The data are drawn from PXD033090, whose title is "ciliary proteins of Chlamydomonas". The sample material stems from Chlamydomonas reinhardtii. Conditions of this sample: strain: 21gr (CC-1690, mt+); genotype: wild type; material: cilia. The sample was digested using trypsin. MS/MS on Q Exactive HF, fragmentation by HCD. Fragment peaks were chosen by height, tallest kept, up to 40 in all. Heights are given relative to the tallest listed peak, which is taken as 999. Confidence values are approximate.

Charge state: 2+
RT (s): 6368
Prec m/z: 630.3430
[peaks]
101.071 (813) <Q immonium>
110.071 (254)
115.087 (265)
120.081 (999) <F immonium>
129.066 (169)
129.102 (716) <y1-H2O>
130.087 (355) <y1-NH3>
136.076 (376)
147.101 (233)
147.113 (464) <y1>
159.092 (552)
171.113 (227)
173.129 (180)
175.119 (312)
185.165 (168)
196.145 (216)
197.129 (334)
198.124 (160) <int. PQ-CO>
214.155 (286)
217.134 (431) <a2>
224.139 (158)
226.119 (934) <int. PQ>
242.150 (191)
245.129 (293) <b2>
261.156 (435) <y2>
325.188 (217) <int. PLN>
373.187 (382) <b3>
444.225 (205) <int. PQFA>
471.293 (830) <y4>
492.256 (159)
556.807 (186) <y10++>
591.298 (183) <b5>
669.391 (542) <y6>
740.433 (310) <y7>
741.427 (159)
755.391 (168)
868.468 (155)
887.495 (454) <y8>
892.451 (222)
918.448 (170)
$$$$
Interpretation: FPQFAPTPLNK (confidence 99%)
Chemical formula: C61H90N14O15; Theoretical neutral mass: 1258.6710 Da; Error: +0.3 ppm; Explained intensity: 64%; Bond coverage: 8 of 10; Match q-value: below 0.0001; Protein match: non-specific serine/threonine protein kinase (CHLRE_16g661100v5, A0A2K3CTL5); Location: 237-247; Organism: Chlamydomonas reinhardtii; Precursor neutral mass: 1258.671 Da